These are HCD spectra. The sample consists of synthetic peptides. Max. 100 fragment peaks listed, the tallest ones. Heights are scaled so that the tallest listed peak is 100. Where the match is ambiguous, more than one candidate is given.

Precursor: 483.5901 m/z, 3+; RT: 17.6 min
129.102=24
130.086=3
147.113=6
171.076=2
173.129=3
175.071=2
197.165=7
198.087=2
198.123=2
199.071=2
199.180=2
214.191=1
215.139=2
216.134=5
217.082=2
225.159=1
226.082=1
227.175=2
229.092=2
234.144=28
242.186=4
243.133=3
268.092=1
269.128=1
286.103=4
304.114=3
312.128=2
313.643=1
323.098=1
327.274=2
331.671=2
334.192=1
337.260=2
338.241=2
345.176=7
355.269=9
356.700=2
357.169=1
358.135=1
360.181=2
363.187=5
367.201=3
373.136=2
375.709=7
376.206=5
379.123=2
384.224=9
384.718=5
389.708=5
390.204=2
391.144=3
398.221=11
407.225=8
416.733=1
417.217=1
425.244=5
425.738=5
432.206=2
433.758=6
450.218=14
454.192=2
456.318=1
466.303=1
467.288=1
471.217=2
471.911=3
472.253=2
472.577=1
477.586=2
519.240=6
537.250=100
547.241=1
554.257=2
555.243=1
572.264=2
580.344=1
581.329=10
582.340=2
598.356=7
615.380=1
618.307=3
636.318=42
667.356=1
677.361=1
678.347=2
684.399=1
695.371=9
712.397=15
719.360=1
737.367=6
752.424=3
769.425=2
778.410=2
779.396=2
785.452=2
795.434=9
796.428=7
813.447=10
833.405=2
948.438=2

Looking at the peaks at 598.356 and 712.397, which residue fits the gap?
The spacing of 114.041 matches asparagine (N), whose residue mass is 114.043.

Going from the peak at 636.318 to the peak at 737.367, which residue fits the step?
A difference of 101.049 is observed; it matches threonine (T), residue mass 101.048.

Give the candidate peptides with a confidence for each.
1) KILENNTVSSESK: 99%

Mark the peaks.
129.102  y1-H2O
130.086  y1-NH3
147.113  y1
175.071  int. SS
199.071  int. SE-H2O
199.180  int. IL-CO
214.191  a2
215.139  int. LE-CO
216.134  y2-H2O
217.082  int. SE
225.159  b2-NH3
227.175  int. IL
229.092  int. NN
234.144  y2
242.186  b2
243.133  int. LE
269.128  y5²⁺
286.103  int. SSE-H2O
304.114  int. SSE
327.274  a3
337.260  b3-H2O
338.241  b3-NH3
345.176  y3-H2O
355.269  b3
356.700  b6²⁺
358.135  int. ENN
360.181  y7-H2O²⁺
363.187  y3
391.144  int. SSES
398.221  b7-H2O²⁺
407.225  b7²⁺
432.206  y4-H2O
450.218  y4
466.303  b4-H2O
467.288  b4-NH3
471.217  int. LENN
477.586  prec-H2O³⁺
519.240  y5-H2O
537.250  y5
580.344  b5-H2O
581.329  b5-NH3
598.356  b5
618.307  y6-H2O
636.318  y6
684.399  a6
695.371  b6-NH3
712.397  b6
719.360  y7-H2O
737.367  y7
785.452  a7
795.434  b7-H2O
813.447  b7
833.405  y8-H2O

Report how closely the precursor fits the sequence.
A theoretical m/z of 483.5912 puts the error at -2.3 ppm.

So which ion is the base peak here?
m/z 537.250 corresponds to y5, i.e. the last 5 residues (SSESK), charge 1+.

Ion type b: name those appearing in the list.
b2, b3, b5, b6 and b7.

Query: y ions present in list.
y1, y2, y3, y4, y5, y6 and y7.